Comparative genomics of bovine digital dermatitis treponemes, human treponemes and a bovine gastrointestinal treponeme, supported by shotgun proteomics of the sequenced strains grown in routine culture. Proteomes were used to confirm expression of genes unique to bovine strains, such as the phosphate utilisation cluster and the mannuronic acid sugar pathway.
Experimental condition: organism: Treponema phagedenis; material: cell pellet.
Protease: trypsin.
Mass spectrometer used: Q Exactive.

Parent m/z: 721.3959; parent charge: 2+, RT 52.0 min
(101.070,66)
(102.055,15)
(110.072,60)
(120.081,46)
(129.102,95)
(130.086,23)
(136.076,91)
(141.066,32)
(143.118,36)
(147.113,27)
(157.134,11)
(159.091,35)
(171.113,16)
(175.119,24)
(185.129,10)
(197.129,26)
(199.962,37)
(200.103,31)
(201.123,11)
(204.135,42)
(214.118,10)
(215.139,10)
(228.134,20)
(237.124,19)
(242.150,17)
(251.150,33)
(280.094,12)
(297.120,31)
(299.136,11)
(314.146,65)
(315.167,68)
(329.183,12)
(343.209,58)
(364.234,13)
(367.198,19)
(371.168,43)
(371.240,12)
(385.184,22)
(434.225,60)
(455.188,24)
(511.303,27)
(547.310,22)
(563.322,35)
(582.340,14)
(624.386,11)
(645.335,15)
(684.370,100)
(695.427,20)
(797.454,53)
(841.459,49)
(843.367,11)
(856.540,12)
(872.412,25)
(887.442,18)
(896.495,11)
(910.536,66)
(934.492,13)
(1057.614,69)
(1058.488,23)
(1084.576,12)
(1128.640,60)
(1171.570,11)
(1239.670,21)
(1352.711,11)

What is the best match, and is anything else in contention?
1) NAQAFLIHITEGK (0.99)

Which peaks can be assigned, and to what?
  684.370 y6
  129.102 y1-H2O
  1057.614 y9
  315.167 y3-H2O
  101.070 immonium Q
  910.536 y8
  314.146 b3
  434.225 y4
  1128.640 y10
  110.072 immonium H
  797.454 y7
  120.081 immonium F
  204.135 y2
  251.150 IH internal
  297.120 b3-NH3
  200.103 AQ internal
  511.303 FLIH internal
  147.113 y1
  197.129 IT-H2O internal
  130.086 y1-NH3
  385.184 b4
  547.310 y5
  1239.670 y11-NH3
  645.335 b6
  102.055 immonium E
  364.234 LIH internal
  215.139 IT internal

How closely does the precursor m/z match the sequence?
The error is +3.3 ppm relative to the theoretical m/z of 721.3935.

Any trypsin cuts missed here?
No site was missed.

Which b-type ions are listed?
b3, b4 and b6.